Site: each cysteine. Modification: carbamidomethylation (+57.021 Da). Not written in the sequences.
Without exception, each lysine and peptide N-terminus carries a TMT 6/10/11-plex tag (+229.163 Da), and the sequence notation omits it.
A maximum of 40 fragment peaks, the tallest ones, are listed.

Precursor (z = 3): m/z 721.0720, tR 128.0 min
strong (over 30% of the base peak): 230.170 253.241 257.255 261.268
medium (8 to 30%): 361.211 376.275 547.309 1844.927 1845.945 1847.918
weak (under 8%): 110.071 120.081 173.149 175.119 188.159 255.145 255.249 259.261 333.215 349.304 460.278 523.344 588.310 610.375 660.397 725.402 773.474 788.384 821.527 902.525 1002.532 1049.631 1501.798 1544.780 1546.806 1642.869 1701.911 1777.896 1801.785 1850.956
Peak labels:
| m/z | ion |
|---|---|
| 175.12 | y1+ +R |
| 588.31 | y5+ |
| 788.38 | y7+ +AE |
| 1501.80 | y11+ |
| 1701.91 | y13+ +SL |
| 361.21 | b1+ +M |
| 460.28 | b2+ +V |
| 547.31 | b3+ +S |
| 660.40 | b4+ +L |
| 773.47 | b5+ +I |
| 902.53 | b6+ +E |
| 255.15 | y2-NH3+ |
| 333.22 | a1+ |
| 230.17 | tag ion |
Best match: MVSLIENKAESTQPR (fairly high, 90%)
Theoretical neutral mass: 2160.1978 Da
Mass error: -1.7 ppm
Matched intensity: 24%
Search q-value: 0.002
From protein: 14-3-3 protein epsilon (MGAL_10B073787, A0A8B6CCD5)
Location: 69-83
Protein's organism: Mytilus galloprovincialis
Residues whose order the peaks leave open: N7-K8, A9-E10, S11-P14

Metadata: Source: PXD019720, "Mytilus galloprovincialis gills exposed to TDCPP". Sample source (organism): Mytilus galloprovincialis. Sample details: run type: fraction series; material: gills; mixed conditions: control, solvent control (acetone) and TDCPP 10 µg/L at 7 and 28 days; extract: high pH reversed-phase peptide fraction; fraction: fraction 6. Proteins were subjected to digestion with trypsin. Source instrument: LTQ Orbitrap Elite.